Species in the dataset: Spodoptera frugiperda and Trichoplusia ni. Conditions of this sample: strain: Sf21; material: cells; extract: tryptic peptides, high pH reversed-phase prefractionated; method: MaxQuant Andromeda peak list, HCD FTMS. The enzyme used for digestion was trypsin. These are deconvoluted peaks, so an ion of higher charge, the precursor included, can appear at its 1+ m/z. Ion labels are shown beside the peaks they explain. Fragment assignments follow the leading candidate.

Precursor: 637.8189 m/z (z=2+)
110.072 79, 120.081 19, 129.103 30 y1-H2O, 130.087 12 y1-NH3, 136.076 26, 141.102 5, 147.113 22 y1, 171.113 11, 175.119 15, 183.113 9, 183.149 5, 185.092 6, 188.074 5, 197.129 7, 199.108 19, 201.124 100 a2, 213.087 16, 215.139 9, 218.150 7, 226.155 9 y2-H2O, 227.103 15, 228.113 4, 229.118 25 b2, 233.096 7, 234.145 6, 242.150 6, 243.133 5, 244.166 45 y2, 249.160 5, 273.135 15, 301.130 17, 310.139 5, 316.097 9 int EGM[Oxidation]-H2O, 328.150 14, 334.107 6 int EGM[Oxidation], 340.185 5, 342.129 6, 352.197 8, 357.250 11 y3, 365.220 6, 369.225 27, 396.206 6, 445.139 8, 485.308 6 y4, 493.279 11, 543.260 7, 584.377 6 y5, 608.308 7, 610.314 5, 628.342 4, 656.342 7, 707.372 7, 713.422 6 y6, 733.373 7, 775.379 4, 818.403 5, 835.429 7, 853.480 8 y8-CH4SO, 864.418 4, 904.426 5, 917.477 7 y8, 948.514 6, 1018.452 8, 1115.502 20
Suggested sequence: DLEGM[Oxidation]EVQLPK (99%)
Chemical formula: C54H91N13O20S
Explained intensity: 37%
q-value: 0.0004
Precursor neutral mass: 1273.623 Da
Order not fixed by the main ion series: D1-L2, G4-M5